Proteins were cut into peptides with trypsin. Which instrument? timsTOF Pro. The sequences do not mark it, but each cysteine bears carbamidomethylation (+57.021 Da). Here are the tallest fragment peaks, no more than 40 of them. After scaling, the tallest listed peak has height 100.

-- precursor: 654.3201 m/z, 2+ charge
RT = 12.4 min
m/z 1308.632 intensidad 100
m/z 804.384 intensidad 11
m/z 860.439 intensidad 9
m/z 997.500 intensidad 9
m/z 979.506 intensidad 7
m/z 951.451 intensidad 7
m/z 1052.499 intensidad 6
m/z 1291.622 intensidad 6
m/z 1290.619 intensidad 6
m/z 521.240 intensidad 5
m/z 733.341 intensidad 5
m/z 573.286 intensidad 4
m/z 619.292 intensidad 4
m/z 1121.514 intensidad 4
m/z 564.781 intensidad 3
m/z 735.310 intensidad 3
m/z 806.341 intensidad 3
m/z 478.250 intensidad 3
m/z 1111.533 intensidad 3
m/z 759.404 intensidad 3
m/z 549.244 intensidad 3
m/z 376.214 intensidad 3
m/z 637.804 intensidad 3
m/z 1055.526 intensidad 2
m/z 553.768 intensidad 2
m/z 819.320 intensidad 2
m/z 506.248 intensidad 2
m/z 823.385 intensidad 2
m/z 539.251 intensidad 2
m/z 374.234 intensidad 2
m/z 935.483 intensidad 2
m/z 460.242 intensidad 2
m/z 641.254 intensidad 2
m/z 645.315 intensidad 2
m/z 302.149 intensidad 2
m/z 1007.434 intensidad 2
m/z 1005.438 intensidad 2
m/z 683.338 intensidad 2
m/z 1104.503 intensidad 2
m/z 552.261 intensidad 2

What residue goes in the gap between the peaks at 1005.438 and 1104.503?
A gap of 99.065 fits valine (V), residue mass 99.068.

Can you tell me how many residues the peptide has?
Number of residues: 12.

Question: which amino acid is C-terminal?
Residue: lysine (K).

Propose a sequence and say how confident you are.
YFHTDAAQAVGK
Confidence: almost certain
Other contenders: none

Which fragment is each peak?
860.439 (y9), 997.500 (y10), 979.506 (y10-H2O), 735.310 (b6), 806.341 (b7), 759.404 (y8), 549.244 (b4), 374.234 (y4), 645.315 (p-H2O++), 1005.438 (b9), 1104.503 (b10)

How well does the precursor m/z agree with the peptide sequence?
Taking 654.3226 as the calculated m/z, the error equals -3.8 ppm.

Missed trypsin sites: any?
There are none.

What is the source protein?
cysteine desulfurase (PDIGIT_LOCUS5288, A0A9W4UCK3), residues 283 to 294.

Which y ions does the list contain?
y4, y8, y9 and y10.